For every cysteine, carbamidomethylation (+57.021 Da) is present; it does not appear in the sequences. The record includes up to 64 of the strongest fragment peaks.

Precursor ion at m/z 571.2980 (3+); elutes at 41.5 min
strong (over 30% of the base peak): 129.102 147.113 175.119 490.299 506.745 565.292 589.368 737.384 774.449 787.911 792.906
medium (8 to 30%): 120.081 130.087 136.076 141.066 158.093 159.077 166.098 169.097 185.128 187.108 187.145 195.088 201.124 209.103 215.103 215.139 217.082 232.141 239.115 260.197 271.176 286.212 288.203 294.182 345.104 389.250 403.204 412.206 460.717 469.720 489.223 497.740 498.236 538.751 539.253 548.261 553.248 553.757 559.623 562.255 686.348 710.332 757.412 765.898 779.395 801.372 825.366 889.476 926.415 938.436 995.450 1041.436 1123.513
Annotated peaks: 175.119 y1; 288.203 y2; 389.250 y3; 490.299 y4; 589.368 y5; 774.449 y7; 889.476 y8; 737.384 y13 2+; 787.911 y14 2+; 239.115 b2; 412.206 b7 2+; 938.436 b8; 469.720 b8 2+; 995.450 b9; 498.236 b9 2+; 1123.513 b10; 562.255 b10 2+; 158.093 y1-NH3; 271.176 y2-NH3; 779.395 y14-NH3 2+; 403.204 b7-H2O 2+; 460.717 b8-H2O 2+; 489.223 b9-H2O 2+; 565.292 precursor-H2O 3+; 187.145 internal-TL-CO; 201.124 internal-VT; 215.139 internal-TL
Likeliest peptide: HTLRAEDDGQVTTIR, probability 99%
PTMs: none
Intensity explained: 55%
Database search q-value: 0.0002
From protein: Up-regulated in Daf-2 domain-containing protein (pud-4, M1ZJ62)
Protein's organism: Caenorhabditis elegans
Residues whose order the peaks leave open: L3-D7

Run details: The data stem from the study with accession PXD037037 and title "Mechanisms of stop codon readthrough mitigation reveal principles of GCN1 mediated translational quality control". The study covers Caenorhabditis elegans and Homo sapiens. For digestion, trypsin was used. Acquisition: HCD on Q Exactive HF.